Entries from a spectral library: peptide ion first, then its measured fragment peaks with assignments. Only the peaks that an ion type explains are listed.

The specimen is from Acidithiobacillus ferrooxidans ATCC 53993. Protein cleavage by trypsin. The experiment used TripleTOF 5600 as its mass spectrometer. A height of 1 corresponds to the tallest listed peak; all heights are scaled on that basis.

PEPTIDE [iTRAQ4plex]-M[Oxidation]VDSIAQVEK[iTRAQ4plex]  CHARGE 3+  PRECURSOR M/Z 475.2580
	291.217 1.00 <y1>
	402.245 0.06 <y2-H2O>
	420.259 0.07 <y2>
	442.245 0.07 <b3-CH4SO>
	506.241 0.06 <b3>
	519.330 0.04 <y3>
	593.266 0.07 <b4>
Reliability: 0.98